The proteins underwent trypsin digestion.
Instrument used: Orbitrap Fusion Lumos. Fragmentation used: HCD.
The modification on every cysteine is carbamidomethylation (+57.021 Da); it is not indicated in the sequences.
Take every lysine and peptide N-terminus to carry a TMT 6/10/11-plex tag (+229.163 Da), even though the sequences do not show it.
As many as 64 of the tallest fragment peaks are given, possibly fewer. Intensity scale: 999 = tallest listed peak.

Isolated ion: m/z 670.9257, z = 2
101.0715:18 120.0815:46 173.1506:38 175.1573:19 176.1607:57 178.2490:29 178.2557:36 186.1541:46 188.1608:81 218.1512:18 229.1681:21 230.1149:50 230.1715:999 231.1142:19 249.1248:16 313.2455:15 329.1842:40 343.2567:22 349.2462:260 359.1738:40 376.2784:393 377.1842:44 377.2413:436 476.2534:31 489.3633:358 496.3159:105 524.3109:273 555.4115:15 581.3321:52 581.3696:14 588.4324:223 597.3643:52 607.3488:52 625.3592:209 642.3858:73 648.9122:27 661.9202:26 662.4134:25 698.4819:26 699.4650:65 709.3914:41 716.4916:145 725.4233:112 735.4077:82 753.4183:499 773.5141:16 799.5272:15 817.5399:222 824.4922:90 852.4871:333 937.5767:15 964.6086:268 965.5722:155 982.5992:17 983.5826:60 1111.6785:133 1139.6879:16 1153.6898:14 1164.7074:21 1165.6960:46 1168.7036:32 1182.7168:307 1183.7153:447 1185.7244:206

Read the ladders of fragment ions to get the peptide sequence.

The 2+ precursor ion, m/z 670.9257, has neutral mass 1339.837 Da.

Take water plus a proton (19.018) as the start and read the y series from the C-terminus:
y1 376.2784: +357.2606 = K(+229.16)
y2 489.3633: +113.0849 = L/I
y3 588.4324: +99.0691 = V
y4 716.4916: +128.0592 = Q
y5 817.5399: +101.0483 = T
y6 964.6086: +147.0687 = F
Mass difference, last y ion to MH+: 376.24 = F with the terminal +229.16

From the N-terminus, the b series, with one proton (1.007) as its origin:
b1 377.2413: +376.2340 = F with the terminal +229.16
b2 524.3109: +147.0696 = F
b3 625.3592: +101.0483 = T
b4 753.4183: +128.0591 = Q
b5 852.4871: +99.0688 = V
b6 965.5722: +113.0851 = L/I
Gap between the last b ion and the whole peptide (MH+, less water): 357.26 = K(+229.16)

Spectrum assigned to FFTQVLK (calc. 1339.827 Da). The steps do not tell L from I, so the letters chosen there are not shown by the ladders.

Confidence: confident
Fragment assignments: immonium Q at 101.0715, immonium F at 120.0815, internal TQ at 230.1149, intact tag at 230.1715, internal FT-H2O at 231.1142, internal FT at 249.1248, internal TQV at 329.1842, a1 at 349.2462, internal FTQ-H2O at 359.1738, y1 at 376.2784, internal FTQ at 377.1842, b1 at 377.2413, internal FTQV at 476.2534, y2 at 489.3633, a2 at 496.3159, b2 at 524.3109, y3 at 588.4324, a3 at 597.3643, b3-H2O at 607.3488, b3 at 625.3592, parent-H2O++ at 661.9202, parent-NH3++ at 662.4134, y4-H2O at 698.4819, y4-NH3 at 699.4650, y4 at 716.4916, a4 at 725.4233, b4-H2O at 735.4077, b4 at 753.4183, y5-H2O at 799.5272, y5 at 817.5399, a5 at 824.4922, b5 at 852.4871, a6 at 937.5767, y6 at 964.6086, b6 at 965.5722